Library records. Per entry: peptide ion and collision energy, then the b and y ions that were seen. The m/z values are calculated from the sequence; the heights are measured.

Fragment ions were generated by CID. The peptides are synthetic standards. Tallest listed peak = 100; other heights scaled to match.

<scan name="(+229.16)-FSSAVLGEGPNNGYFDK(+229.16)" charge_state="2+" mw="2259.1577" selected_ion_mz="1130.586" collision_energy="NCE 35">
<moz>376.2757 377.2386 464.2707 491.3027 551.3027 592.3009 622.3398 638.3711 721.4082 770.3857 801.4344 834.4922 858.4559 891.5137 972.4988 1020.5563 1077.5778 1086.5417 1183.5945 1240.6160 1288.6735 1369.6586 1402.7164 1426.6801 1459.7379 1539.7640 1622.8011 1638.8325 1709.8696 1769.8696 1796.9016 1883.9337 1884.8966</moz>
<RelativeIntensity>40 13 11 8 24 2 63 17 100 1 7 81 22 29 13 98 30 5 32 97 8 17 12 85 4 46 9 13 5 5 4 7 39</RelativeIntensity>
<ann>"y1" "b1" "b2" "y2" "b3" "y8++" "b4" "y3" "b5" "y12++" "y4" "b6" "y5" "b7" "y6" "b8" "b9" "y7" "y8" "y9" "b11" "y10" "b12" "y11" "b13" "y12" "b14" "y13" "y14" "b15" "y15" "y16" "b16"</ann>
</scan>

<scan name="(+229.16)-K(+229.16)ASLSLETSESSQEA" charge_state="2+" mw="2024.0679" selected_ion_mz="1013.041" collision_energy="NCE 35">
<moz>347.1561 434.1881 521.2202 587.4281 594.3737 644.8975 650.2628 658.4652 688.4135 737.2948 745.4973 752.9348 838.3425 839.9668 858.5813 903.9961 945.6133 967.3851 1058.6974 1167.5012 1187.7400 1288.7877 1375.8197 1438.6544 1504.8623 1591.8943 1678.9264</moz>
<RelativeIntensity>4 4 8 31 48 46 4 17 25 17 44 100 10 67 25 21 27 6 19 4 40 15 8 2 10 4 2</RelativeIntensity>
<ann>"y3" "y4" "y5" "b1" "b7++" "b8++" "y6" "b2" "b9++" "y7" "b3" "b10++" "y8" "b12++" "b4" "b13++" "b5" "y9" "b6" "y11" "b7" "b8" "b9" "y14" "b10" "b11" "b12"</ann>
</scan>

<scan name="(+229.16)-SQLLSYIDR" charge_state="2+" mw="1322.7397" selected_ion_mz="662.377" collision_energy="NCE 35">
<moz>290.1459 317.2022 403.2299 445.2608 558.3448 566.2933 653.3253 671.4290 758.4610 766.4094 879.4935 921.5243 1007.5520 1034.6084 1149.6353</moz>
<RelativeIntensity>2 8 2 16 27 7 65 21 25 18 15 22 15 16 100</RelativeIntensity>
<ann>"y2" "b1" "y3" "b2" "b3" "y4" "y5" "b4" "b5" "y6" "y7" "b6" "y8" "b7" "b8"</ann>
</scan>

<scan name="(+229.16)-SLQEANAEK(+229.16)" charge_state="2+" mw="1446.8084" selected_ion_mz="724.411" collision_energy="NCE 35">
<moz>317.2022 376.2757 430.2863 505.3183 509.7720 558.3448 576.3555 687.3875 690.3984 758.4246 761.4355 872.4675 890.4781 943.5046 1018.5367 1072.5472 1131.6207</moz>
<RelativeIntensity>36 73 30 29 2 55 47 100 48 34 83 49 56 27 52 72 35</RelativeIntensity>
<ann>"b1" "y1" "b2" "y2" "y7++" "b3" "y3" "b4" "y4" "b5" "y5" "b6" "y6" "b7" "y7" "b8" "y8"</ann>
</scan>

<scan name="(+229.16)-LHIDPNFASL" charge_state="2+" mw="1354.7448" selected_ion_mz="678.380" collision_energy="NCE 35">
<moz>219.1339 290.1711 343.2543 403.2421 437.2395 460.2636 480.3132 533.7978 569.3163 593.3973 612.8323 648.3351 708.4242 763.3621 805.4769 876.4462 919.5199 1013.5051 1066.5883 1137.6254</moz>
<RelativeIntensity>2 2 4 1 2 38 6 88 100 17 60 27 64 7 1 1 8 4 6 5</RelativeIntensity>
<ann>"y2" "y3" "b1" "b5++" "y4" "b6++" "b2" "b7++" "b8++" "b3" "b9++" "y6" "b4" "y7" "b5" "y8" "b6" "y9" "b7" "b8"</ann>
</scan>

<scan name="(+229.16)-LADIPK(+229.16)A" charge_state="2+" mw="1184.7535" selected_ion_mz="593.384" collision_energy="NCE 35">
<moz>343.2543 386.7419 414.2914 447.3128 529.3184 544.3656 548.8602 642.4024 657.4497 772.4766 843.5137</moz>
<RelativeIntensity>14 4 9 3 100 48 22 23 79 9 19</RelativeIntensity>
<ann>"b1" "y5++" "b2" "y2" "b3" "y3" "b6++" "b4" "y4" "y5" "y6"</ann>
</scan>

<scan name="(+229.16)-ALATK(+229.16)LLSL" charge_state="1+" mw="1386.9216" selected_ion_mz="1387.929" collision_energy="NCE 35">
<moz>414.2914 485.3285 586.3762 802.5599 903.6076 943.6341 974.6448 1056.7181 1087.7288 1169.8022 1256.8342</moz>
<RelativeIntensity>1 3 3 6 8 46 8 77 11 100 50</RelativeIntensity>
<ann>"b2" "b3" "b4" "y5" "y6" "b5" "y7" "b6" "y8" "b7" "b8"</ann>
</scan>

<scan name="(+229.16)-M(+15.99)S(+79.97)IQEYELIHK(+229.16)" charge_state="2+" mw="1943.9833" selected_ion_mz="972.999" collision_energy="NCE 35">
<moz>376.2757 377.2056 513.3347 626.4187 739.5027 784.8998 785.3466 868.5453 914.3892 1031.6086 1160.6512 1206.4951 1288.7098 1401.7939 1432.6632 1569.7222</moz>
<RelativeIntensity>8 2 6 2 3 100 51 2 2 4 2 1 4 3 2 1</RelativeIntensity>
<ann>"y1" "b1" "y2" "y3" "y4" "y10++" "b4" "y5" "b5" "y6" "y7" "b7" "y8" "y9" "b9" "b10"</ann>
</scan>

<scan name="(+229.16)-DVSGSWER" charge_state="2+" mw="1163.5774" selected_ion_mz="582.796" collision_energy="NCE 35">
<moz>175.1190 304.1616 345.1971 444.2656 490.2408 531.2976 577.2729 588.3190 634.2944 675.3511 721.3264 820.3948 861.4304 990.4730</moz>
<RelativeIntensity>25 4 68 23 7 20 4 14 13 67 39 70 52 100</RelativeIntensity>
<ann>"y1" "y2" "b1" "b2" "y3" "b3" "y4" "b4" "y5" "b5" "y6" "y7" "b6" "b7"</ann>
</scan>

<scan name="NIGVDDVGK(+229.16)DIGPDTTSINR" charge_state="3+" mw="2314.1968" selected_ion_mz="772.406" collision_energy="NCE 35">
<moz>228.1343 285.1557 289.1619 346.1903 384.2242 402.2459 403.7038 452.2302 480.7409 489.2780 499.2511 537.2829 564.3165 590.3256 594.7964 614.2780 621.8300 678.3721 691.3734 706.8828 713.3464 755.4092 801.9361 806.4003 812.9226 851.4703 863.4465 903.4531 908.9838 913.9703 957.4863 960.4745 966.4972 1014.0284 1016.0314 1044.5421 1071.0498 1073.5586 1127.6259 1188.5854 1242.6527 1355.7368 1412.7583</moz>
<RelativeIntensity>2 5 1 2 4 3 1 4 10 8 4 6 11 6 3 9 14 26 14 15 10 36 48 4 4 22 5 23 10 8 8 73 52 3 11 100 7 19 5 6 3 2 3</RelativeIntensity>
<ann>"b2" "b3" "y2" "y6++" "b4" "y3" "y7++" "y8++" "y9++" "y4" "b5" "y10++" "b9++" "y5" "y11++" "b6" "b10++" "b11++" "y6" "b12++" "b7" "b13++" "y13++" "y7" "b14++" "y14++" "b15++" "y8" "y15++" "b16++" "b17++" "y9" "y16++" "b18++" "y17++" "y18++" "b19++" "y10" "b9" "y11" "b10" "b11" "b12"</ann>
</scan>

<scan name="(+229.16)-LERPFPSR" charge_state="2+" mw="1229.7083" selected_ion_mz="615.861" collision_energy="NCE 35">
<moz>262.1510 343.2543 359.2037 380.2166 436.7632 444.7379 472.2969 485.2896 506.2722 528.8056 603.3250 628.3979 725.4507 759.4260 872.5192 888.4686 1056.6040</moz>
<RelativeIntensity>15 22 19 15 7 7 100 19 19 56 78 41 44 44 15 7 44</RelativeIntensity>
<ann>"y2" "b1" "y3" "y6++" "b5++" "y7++" "b2" "b6++" "y4" "b7++" "y5" "b3" "b4" "y6" "b5" "y7" "b7"</ann>
</scan>

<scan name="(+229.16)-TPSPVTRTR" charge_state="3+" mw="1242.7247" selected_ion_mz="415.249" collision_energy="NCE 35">
<moz>175.1190 216.6375 267.1613 276.1666 316.6956 331.2179 365.2219 428.2707 432.2677 457.2643 484.7899 515.3027 533.3154 535.3138 632.3839 711.4238 729.4366 812.4716 913.5214</moz>
<RelativeIntensity>27 2 6 13 2 60 45 3 4 86 27 100 19 35 4 8 6 1 2</RelativeIntensity>
<ann>"y1" "y3++" "y4++" "y2" "y5++" "b1" "y6++" "b2" "y3" "y8++" "b7++" "b3" "y4" "b8++" "y5" "b5" "y6" "b6" "y8"</ann>
</scan>

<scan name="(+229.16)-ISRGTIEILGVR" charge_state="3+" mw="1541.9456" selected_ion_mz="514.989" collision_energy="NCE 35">
<moz>175.1190 274.1874 293.6974 322.2081 331.2088 343.2543 343.7134 372.7319 400.2554 429.2740 430.2863 444.2929 479.2900 493.7953 550.3373 557.3770 600.8566 606.8793 635.3900 684.9243 686.4196 799.5036 900.5513 957.5728 986.5832 1099.6672 1212.7513 1269.7728</moz>
<RelativeIntensity>22 2 14 3 25 6 1 5 1 8 7 32 2 47 30 48 9 24 100 67 56 9 3 11 3 3 1 4</RelativeIntensity>
<ann>"y1" "y2" "b3++" "b4++" "y3" "b1" "y6++" "b5++" "y7++" "b6++" "b2" "y4" "y9++" "b7++" "b8++" "y5" "y11++" "b9++" "b10++" "b11++" "y6" "y7" "y8" "y9" "b7" "b8" "b9" "b10"</ann>
</scan>